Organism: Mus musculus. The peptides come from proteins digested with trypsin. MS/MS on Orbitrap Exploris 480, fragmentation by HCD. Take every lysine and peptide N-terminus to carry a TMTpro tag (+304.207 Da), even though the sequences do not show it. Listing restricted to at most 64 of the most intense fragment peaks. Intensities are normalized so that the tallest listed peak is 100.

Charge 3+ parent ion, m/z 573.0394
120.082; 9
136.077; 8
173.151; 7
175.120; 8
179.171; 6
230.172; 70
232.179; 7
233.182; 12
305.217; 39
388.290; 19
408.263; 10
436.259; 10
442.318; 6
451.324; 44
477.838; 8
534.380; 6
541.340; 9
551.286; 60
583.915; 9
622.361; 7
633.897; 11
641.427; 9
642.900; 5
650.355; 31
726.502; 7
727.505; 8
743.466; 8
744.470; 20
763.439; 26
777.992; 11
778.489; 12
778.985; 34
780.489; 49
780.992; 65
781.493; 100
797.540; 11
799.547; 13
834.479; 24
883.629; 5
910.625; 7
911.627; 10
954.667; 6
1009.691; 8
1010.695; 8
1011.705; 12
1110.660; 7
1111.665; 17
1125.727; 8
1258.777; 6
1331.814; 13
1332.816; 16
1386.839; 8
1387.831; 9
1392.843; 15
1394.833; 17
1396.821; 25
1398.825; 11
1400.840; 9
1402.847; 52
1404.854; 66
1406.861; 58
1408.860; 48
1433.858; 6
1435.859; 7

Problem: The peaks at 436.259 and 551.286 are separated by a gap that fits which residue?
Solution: The separation is 115.027, consistent with aspartate (D) at residue mass 115.027.

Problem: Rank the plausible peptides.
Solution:
* MDVLAKK	0.99

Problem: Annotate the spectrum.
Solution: 451.324 (y1), 883.629 (y2), 442.318 (y2^2), 954.667 (y3), 477.838 (y3^2), 534.380 (y4^2), 583.915 (y5^2), 641.427 (y6^2), 436.259 (b1), 551.286 (b2), 650.355 (b3), 763.439 (b4), 834.479 (b5), 633.897 (b6^2), 408.263 (a1), 622.361 (a3), 305.217 (cleaved tag)

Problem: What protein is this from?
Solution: Proline dehydrogenase 1, mitochondrial (Prodh, Q9WU79), residues 362 to 368.

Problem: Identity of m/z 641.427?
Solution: You are looking at y6^2 at m/z 641.427, which corresponds to the last 6 residues (DVLAKK), charge 2+.